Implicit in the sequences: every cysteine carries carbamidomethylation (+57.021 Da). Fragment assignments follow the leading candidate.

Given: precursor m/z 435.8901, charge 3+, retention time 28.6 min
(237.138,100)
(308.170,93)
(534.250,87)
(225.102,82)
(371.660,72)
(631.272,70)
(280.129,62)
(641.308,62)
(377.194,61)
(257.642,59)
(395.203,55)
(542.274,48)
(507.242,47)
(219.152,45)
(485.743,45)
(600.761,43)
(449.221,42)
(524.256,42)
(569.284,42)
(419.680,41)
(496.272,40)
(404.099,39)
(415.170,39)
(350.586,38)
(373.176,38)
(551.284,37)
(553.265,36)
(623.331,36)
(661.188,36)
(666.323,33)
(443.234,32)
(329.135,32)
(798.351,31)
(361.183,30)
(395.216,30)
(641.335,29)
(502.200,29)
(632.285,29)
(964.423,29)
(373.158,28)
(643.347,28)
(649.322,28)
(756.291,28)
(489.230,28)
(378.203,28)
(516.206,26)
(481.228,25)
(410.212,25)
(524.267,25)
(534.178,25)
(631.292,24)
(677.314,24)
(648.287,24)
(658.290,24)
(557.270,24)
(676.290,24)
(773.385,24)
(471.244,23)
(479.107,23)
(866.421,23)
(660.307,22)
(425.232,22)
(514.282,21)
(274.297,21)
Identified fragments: 551.284 (y4) | 308.170 (b3) | 395.203 (b4) | 542.274 (b5) | 641.335 (b6) | 378.203 (b7++) | 534.250 (y4-NH3) | 648.287 (y5-NH3) | 377.194 (b4-H2O) | 524.267 (b5-H2O) | 623.331 (b6-H2O) | 866.421 (b8-NH3) | 507.242 (b9-NH3++)
Proposed peptides:
1. AVHSFVNQFEK (0.90)
Mods: none; Molecular formula: C60H88N16O17; Precursor mass error: -2.2 ppm; Explained intensity: 24%; Bond coverage: 5 of 10; Residues whose order the peaks leave open: A1-H3, Q8-K11

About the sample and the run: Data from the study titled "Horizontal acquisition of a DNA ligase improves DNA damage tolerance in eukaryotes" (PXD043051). The sample originates from Adineta vaga. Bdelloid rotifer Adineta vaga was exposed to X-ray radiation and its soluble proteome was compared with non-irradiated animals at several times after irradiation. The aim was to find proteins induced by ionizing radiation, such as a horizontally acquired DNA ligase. Sample details: material: whole animal soluble protein extract. Protein digestion was performed with trypsin. Instrument of acquisition: timsTOF Pro.